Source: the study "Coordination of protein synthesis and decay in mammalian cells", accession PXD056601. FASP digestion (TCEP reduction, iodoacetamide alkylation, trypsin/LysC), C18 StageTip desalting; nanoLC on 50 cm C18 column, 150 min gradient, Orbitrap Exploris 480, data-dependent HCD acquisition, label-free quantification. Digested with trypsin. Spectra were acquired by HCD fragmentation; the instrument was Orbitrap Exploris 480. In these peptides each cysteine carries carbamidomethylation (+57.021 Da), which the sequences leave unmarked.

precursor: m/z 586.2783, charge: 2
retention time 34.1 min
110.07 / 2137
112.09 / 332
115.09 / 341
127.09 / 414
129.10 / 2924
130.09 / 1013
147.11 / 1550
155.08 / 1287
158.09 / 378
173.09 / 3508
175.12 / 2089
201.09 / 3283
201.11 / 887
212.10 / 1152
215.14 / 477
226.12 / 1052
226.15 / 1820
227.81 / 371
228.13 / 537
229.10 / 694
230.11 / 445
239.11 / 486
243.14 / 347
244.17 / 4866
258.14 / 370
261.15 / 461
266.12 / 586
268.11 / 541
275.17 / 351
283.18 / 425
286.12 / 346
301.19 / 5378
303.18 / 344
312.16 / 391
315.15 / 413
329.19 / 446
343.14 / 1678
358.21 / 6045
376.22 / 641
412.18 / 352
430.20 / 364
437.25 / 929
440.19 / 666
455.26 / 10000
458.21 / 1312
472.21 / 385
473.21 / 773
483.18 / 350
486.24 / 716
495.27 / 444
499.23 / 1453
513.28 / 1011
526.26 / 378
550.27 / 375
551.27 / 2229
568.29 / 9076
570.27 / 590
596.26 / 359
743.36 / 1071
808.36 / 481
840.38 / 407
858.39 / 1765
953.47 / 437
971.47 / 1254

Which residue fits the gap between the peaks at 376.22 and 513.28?
For a gap of 137.06, the match is histidine (H), with residue mass 137.06.

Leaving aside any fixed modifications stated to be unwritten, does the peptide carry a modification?
No, none.

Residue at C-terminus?
Residue: lysine (K).

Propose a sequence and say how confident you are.
AELDTEHTQK
ID confidence: 90%

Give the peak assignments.
- 110.07: Imm-H
- 129.10: y1-H2O
- 130.09: y1-NH3
- 147.11: y1
- 173.09: a2
- 201.09: b2
- 258.14: y2-NH3
- 275.17: y2
- 358.21: y3-H2O
- 376.22: y3
- 440.19: b8-H2O²⁺
- 483.18: int DTEH
- 486.24: y8²⁺
- 495.27: y4-H2O
- 513.28: y4
- 743.36: y6
- 840.38: y7-H2O
- 858.39: y7
- 953.47: y8-H2O
- 971.47: y8

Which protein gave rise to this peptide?
Dysbindin (Dtnbp1, Q91WZ8), residues 171 to 180.

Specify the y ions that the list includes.
y1, y2, y3, y4, y6, y7 and y8.